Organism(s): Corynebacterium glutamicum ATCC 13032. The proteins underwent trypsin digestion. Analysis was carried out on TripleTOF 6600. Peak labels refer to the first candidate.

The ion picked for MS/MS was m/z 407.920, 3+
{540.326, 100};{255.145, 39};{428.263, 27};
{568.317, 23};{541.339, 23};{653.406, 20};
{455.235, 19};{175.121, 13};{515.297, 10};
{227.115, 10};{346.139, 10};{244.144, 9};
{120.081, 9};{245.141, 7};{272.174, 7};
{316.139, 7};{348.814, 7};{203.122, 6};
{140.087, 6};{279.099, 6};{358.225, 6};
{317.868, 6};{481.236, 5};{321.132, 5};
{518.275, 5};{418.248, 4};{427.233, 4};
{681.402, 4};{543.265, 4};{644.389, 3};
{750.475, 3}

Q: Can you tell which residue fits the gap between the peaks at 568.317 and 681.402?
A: The residue matching the gap of 113.085 is leucine or isoleucine (L/I), residue mass 113.084.

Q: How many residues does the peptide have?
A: Length: 11 residues.

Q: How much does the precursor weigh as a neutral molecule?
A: Result 1220.738 Da; calc: (m/z − 1.00728) × 3.

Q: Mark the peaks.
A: 175.12 = y1 | 272.17 = y2 | 428.26 = y4 | 541.34 = y5 | 244.14 = b2 | 455.24 = b4 | 568.32 = b5 | 681.40 = b6 | 255.15 = y2-NH3 | 750.48 = y7-NH3 | 227.12 = b2-NH3 | 540.33 = a5 | 653.41 = a6

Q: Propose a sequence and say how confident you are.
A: SRPNLILGVPR, probability 0.99

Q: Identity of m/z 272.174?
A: The ion y2 accounts for m/z 272.174: the last 2 residues (PR), charge 1+.

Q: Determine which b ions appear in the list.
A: b2, b4, b5 and b6.

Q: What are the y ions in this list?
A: y1, y2, y4 and y5.